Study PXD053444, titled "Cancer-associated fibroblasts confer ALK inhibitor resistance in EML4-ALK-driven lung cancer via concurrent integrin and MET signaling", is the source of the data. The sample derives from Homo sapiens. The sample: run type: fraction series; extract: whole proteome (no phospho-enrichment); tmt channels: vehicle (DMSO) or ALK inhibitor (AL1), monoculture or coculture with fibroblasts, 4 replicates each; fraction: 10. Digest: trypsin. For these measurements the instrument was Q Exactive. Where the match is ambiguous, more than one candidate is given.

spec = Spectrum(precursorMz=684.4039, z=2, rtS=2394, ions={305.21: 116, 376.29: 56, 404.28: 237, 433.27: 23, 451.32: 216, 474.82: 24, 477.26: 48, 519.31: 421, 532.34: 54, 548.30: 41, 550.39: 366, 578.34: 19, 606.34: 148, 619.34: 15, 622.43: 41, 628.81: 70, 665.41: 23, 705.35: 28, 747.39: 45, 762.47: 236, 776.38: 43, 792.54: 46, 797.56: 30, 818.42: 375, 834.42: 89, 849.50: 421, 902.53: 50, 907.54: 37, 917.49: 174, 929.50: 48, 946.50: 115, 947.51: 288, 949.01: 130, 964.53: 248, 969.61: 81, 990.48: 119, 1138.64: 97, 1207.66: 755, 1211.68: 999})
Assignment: [+304.2071]-VDSPDVK[+304.2071] [confident, 99%]
Calculated mass: 1366.7953 Da | Mass error: -1.5 ppm | Intensity explained: 48% | Backbone bonds with an ion: 6 of 6 | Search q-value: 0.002 | Protein: Hepatoma-derived growth factor-related protein 2 (HDGFL2, Q7Z4V5) | Protein's organism: Homo sapiens | Measured neutral mass: 1366.793 Da | Order not shown by the fragments: none
Explained peaks: 305.21: tag ion, 376.29: a1, 404.28: b1, 451.32: y1, 519.31: b2, 550.39: y2, 578.34: a3, 606.34: b3, 665.41: y3, 762.47: y4, 818.42: b5, 849.50: y5, 917.49: b6, 964.53: y6